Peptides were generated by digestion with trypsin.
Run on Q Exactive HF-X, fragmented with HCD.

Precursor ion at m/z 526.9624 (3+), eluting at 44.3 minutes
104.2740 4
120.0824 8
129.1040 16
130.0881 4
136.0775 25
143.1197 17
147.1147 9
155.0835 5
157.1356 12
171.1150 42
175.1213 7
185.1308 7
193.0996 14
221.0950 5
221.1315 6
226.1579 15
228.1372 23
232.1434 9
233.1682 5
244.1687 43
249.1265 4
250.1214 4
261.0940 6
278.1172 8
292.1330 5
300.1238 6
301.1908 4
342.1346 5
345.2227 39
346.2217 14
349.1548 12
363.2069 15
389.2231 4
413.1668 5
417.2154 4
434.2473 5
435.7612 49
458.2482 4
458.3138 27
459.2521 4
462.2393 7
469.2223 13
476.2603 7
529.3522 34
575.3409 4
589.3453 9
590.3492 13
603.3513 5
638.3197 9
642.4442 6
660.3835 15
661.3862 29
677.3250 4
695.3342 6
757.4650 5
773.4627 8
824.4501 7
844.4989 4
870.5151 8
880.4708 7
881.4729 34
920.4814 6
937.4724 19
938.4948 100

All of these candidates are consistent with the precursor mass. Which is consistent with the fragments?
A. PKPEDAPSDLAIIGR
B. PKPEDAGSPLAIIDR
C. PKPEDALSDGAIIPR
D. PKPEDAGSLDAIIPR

Answer A: PKPEDAPSDLAIIGR. b and y ions that find a matching peak: 9 for A, 4 for B, 3 for C and 4 for D.

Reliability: 99%
Fragment annotation:
529.35,y5
458.31,y4
226.16,b2
469.22,b9^2
232.14,y2
638.32,b6
175.12,y1
757.47,y7
434.25,b4-H2O
844.50,y8